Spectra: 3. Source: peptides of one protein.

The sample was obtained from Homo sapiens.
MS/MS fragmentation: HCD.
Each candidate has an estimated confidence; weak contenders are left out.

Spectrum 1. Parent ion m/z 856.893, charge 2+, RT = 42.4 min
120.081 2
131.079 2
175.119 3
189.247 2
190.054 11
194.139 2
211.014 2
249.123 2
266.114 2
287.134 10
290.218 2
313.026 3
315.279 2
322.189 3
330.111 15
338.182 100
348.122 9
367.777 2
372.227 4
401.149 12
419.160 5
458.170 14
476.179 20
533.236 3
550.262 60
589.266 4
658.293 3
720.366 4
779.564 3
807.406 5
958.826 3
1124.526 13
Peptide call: (ac)-M(ox)TGAGISTESGIPDYR
How sure: 0.99
Explained peaks: y1 at 175.119 | b1 at 190.054 | internal TGAG at 287.134 | b3-H2O at 330.111 | y2 at 338.182 | b3 at 348.122 | b4-H2O at 401.149 | b4 at 419.160 | b5-H2O at 458.170 | b5 at 476.179 | y4-NH3 at 533.236 | y4 at 550.262 | b6 at 589.266 | b7-H2O at 658.293 | y6 at 720.366 | y7 at 807.406 | y10 at 1124.526

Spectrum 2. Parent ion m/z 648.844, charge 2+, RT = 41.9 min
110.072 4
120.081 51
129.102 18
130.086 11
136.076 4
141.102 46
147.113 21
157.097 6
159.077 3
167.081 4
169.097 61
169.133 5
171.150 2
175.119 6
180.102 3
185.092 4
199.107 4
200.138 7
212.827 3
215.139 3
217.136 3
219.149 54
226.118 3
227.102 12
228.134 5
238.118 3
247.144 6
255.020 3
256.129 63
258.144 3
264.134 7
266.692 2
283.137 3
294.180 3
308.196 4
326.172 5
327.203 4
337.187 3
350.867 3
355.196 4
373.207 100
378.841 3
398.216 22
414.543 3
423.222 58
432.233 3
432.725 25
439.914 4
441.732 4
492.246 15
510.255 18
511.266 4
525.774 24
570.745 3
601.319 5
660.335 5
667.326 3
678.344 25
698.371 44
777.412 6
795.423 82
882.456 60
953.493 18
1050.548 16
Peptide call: FVPASPPLDPEK
How sure: 0.99
Explained peaks: immonium F at 120.081 | y1-H2O at 129.102 | y1-NH3 at 130.086 | internal PA-CO at 141.102 | y1 at 147.113 | internal SP-CO at 157.097 | internal AS at 159.077 | internal SP-H2O at 167.081 | internal PA at 169.097 | internal SP at 185.092 | internal PE-CO at 199.107 | a2 at 219.149 | internal PE at 227.102 | internal PAS-H2O at 238.118 | b2 at 247.144 | internal PAS at 256.129 | y2-H2O at 258.144 | internal PPL at 308.196 | internal PLD at 326.172 | y3-H2O at 355.196 | y3 at 373.207 | y7^2+ at 398.216 | internal PPLD at 423.222 | y8-H2O^2+ at 432.725 | y8^2+ at 441.732 | y10^2+ at 525.774 | y5 at 601.319 | y6 at 698.371 | y7-H2O at 777.412 | y7 at 795.423 | y8 at 882.456 | y9 at 953.493 | y10 at 1050.548

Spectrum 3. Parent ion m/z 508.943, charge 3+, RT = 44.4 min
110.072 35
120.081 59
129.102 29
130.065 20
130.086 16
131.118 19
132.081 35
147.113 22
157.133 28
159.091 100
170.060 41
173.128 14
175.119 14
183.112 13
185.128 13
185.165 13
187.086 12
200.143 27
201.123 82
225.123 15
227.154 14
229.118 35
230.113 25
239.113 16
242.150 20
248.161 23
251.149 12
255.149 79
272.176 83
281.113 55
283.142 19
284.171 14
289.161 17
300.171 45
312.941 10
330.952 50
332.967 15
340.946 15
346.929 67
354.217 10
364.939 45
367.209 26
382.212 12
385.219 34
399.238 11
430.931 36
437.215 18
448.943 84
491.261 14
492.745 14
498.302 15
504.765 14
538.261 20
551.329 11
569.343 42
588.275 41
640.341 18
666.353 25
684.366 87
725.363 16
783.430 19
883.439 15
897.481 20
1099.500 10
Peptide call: WLVTQNVDALHTK
How sure: 0.99
Explained peaks: immonium H at 110.072 | y1-H2O at 129.102 | y1-NH3 at 130.086 | y1 at 147.113 | immonium W at 159.091 | y2 at 248.161 | a2 at 272.176 | b2 at 300.171 | y3-H2O at 367.209 | y3 at 385.219 | b3 at 399.238 | internal DALH at 437.215 | y4 at 498.302 | y9-NH3^2+ at 504.765 | y5-H2O at 551.329 | y5 at 569.343 | y6-H2O at 666.353 | y6 at 684.366 | b6-NH3 at 725.363 | y7 at 783.430 | y8 at 897.481

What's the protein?
NAD-dependent protein lipoamidase sirtuin-4, mitochondrial (SIRT4, Q9Y6E7).

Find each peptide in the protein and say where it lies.
FVPASPPLDPEK (32-43), MTGAGISTESGIPDYR (60-75), WLVTQNVDALHTK (139-151).

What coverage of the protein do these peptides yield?
13%, that is 41 of 314 residues.